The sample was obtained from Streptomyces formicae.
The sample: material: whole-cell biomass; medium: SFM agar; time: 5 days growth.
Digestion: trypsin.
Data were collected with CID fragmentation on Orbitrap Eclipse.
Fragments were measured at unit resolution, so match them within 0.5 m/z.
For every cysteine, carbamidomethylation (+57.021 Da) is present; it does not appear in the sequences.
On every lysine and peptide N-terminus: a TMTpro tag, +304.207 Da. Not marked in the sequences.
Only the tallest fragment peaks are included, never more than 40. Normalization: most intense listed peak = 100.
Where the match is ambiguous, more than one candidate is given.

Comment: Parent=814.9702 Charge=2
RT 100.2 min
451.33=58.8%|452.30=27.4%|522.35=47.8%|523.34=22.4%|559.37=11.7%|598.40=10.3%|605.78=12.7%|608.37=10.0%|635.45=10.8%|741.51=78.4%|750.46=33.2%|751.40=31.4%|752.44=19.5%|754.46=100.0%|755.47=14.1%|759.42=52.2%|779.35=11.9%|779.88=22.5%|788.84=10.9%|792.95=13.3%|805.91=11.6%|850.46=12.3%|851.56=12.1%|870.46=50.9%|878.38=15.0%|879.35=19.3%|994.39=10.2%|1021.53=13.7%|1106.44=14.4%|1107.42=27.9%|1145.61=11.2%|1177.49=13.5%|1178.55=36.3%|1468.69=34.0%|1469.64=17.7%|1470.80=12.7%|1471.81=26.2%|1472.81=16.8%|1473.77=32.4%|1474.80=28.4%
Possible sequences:
1. GFVFDVTTGLLR	85%
Modified residues: only the fixed ones | Chemical formula: C70[13C]7H122N16[15N]2O20 | Calculated mass: 1627.9258 Da | Explained intensity: 15% | Bonds covered: 3 of 11 | Taxon: Streptomyces formicae | Neutral mass: 1627.926 Da
Assigned peaks: 759.42 = y7, 870.46 = b5, 1021.53 = y9, 559.37 = y5, 805.91 = parent-H2O^2, 608.37 = b3